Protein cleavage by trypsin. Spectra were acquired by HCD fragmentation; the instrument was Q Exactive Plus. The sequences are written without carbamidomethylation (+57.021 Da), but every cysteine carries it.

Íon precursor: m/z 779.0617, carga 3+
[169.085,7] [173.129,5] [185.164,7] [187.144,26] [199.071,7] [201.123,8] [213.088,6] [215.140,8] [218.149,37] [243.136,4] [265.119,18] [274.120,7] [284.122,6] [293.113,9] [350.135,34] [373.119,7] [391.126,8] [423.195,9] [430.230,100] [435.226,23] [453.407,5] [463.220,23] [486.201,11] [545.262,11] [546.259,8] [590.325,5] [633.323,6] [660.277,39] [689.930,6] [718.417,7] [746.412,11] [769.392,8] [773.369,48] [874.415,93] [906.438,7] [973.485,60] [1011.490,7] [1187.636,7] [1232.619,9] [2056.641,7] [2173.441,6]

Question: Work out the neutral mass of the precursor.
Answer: The expression (m/z − 1.00728) × 3 evaluates to 2334.163 Da.

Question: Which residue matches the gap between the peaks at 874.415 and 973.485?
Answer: The gap equals 99.070 and corresponds to valine (V), which has a residue mass of 99.068.

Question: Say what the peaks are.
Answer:
* 218.149 = y2 +AK
* 430.230 = y4 +PD
* 545.262 = y5 +D
* 660.277 = y6 +D
* 773.369 = y7 +L
* 874.415 = y8 +T
* 973.485 = y9 +V
* 1187.636 = y11 +TI
* 293.113 = b2 +YE
* 350.135 = b3 +G
* 463.220 = b4 +I
* 633.323 = b6 +IG
* 746.412 = b7 +I
* 201.123 = y2-NH3
* 265.119 = a2
* 435.226 = a4
* 718.417 = a7
* 187.144 = internal-TI-CO
* 213.088 = internal-DP
* 215.140 = internal-TI
* 284.122 = internal-PDA
* 373.119 = internal-CET-H2O
* 391.126 = internal-CET

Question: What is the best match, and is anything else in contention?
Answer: YEGIIGILCETIVTLDDPDAK (prob. 0.99)